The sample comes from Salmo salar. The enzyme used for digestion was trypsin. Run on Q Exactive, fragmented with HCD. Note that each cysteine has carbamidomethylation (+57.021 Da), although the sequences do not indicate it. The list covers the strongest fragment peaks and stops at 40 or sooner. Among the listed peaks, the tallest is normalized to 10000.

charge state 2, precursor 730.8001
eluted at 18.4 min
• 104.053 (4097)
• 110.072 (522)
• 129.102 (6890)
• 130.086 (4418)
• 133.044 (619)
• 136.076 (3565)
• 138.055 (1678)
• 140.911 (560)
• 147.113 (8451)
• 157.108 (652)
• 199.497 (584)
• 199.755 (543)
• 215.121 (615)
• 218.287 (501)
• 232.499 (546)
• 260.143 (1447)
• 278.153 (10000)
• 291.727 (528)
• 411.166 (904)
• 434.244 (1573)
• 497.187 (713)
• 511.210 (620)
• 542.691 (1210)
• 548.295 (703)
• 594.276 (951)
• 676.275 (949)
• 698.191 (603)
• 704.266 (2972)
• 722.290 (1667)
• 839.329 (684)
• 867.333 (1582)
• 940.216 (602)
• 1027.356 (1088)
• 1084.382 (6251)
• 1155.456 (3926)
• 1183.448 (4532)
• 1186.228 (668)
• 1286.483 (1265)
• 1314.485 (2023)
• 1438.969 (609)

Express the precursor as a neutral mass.
Mass (neutral) 1459.586 Da, computed as (m/z − 1.00728) × 2.

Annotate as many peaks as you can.
147.113 is y1, 278.153 is y2, 434.244 is y4, 594.276 is y5, 704.266 is b5, 867.333 is b6, 1027.356 is b7, 1084.382 is b8, 542.691 is b8²⁺, 1183.448 is b9, 1314.485 is b10, 129.102 is y1-H2O, 130.086 is y1-NH3, 260.143 is y2-H2O, 1286.483 is y10-H2O, 676.275 is a5, 839.329 is a6, 1155.456 is a9, 722.290 is precursor-NH3²⁺, 104.053 is imm. M, 133.044 is imm. C(cam), 136.076 is imm. Y

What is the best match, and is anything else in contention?
RECEEYCGVMK
Match probability: 99%

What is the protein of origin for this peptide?
Protein AMBP (LOC100136563, A0A1S3LTN7), residues 335 to 345 (not unique: other genes encoding it, 1).

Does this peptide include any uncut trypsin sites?
The peptide has 1, after R1.

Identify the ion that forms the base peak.
The peak at m/z 278.153 comes from y2, that is, the last 2 residues (MK), charge 1+.

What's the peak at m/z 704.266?
m/z: 704.266 | Ion: b5 | Description: the first 5 residues (RECEE), charge 1+